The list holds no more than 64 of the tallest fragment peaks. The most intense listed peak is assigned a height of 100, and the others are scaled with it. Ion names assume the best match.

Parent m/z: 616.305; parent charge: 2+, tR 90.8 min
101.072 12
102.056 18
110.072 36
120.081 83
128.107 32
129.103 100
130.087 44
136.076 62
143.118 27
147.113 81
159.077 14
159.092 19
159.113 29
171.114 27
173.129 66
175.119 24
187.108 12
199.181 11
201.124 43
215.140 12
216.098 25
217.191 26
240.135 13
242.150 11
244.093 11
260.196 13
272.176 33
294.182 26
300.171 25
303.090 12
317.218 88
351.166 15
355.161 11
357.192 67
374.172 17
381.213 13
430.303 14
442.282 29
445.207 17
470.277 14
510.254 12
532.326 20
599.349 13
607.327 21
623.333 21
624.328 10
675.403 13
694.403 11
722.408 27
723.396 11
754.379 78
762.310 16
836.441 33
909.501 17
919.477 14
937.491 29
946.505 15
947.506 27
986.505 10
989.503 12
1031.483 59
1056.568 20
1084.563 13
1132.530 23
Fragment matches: y1-H2O+ = 129.103, immonium F = 120.081, y1+ = 147.113, y6+ = 754.379, a2+ = 173.129, immonium Y = 136.076, y9+ = 1031.483, y1-NH3+ = 130.087, b2+ = 201.124, internal TGG = 216.098, y10+ = 1132.530, immonium E = 102.056, internal PFEA = 445.207, internal PFE = 374.172, y3+ = 381.213, b3-H2O+ = 240.135, y4+ = 510.254
Sequences that fit:
- VTGGYPFEAYK (confidence 99%)
Modified residues: none
Chemical formula: C59H82N12O17
Share of listed intensity explained: 43%
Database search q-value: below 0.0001
From protein: Ubiquitin-like modifier-activating enzyme 6 (UBA6, A0AVT1)
Probable co-eluting peptide: RVGFYVNTFK [z=2] - y2+ = 294.182, b5+ = 623.333, b7+ = 836.441, b8+ = 937.491, b9+ = 1084.563

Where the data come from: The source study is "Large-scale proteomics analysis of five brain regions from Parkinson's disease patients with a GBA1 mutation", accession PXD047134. Taxon: Homo sapiens. Experimental condition: material: brain tissue; clinical group: idiopathic Parkinson's disease. Cleaved with trypsin. Recorded with HCD fragmentation (instrument: Q Exactive HF).